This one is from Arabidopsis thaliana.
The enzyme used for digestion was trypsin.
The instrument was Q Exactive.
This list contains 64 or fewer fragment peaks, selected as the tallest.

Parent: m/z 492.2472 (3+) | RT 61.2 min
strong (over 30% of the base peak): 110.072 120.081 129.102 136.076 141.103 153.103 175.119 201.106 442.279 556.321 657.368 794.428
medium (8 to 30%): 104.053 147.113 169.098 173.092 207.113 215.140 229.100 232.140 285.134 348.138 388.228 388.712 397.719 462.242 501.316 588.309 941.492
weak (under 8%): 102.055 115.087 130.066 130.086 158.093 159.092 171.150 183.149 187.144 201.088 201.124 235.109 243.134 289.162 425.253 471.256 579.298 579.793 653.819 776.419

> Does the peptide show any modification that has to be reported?
No, none to report.

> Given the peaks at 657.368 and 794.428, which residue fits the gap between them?
It works out to 137.060, which fits histidine (H) (residue mass 137.059).

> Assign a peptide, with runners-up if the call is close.
APMSFFHTNPLGR - 0.99

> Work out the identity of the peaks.
175.119 = y1, 232.140 = y2, 442.279 = y4, 556.321 = y5, 657.368 = y6, 794.428 = y7, 397.719 = y7(2+), 941.492 = y8, 471.256 = y8(2+), 588.309 = y10(2+), 653.819 = y11(2+), 169.098 = b2, 158.093 = y1-NH3, 425.253 = y4-NH3, 776.419 = y7-H2O, 388.712 = y7-H2O(2+), 462.242 = y8-H2O(2+), 579.298 = y10-H2O(2+), 579.793 = y10-NH3(2+), 141.103 = a2, 201.106 = int PM-CO, 207.113 = int SF-CO, 229.100 = int PM, 235.109 = int SF, 285.134 = int FH, 104.053 = M immonium, 110.072 = H immonium, 120.081 = F immonium

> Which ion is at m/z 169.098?
For m/z 169.098, the assignment is b2: the first 2 residues (AP), charge 1+.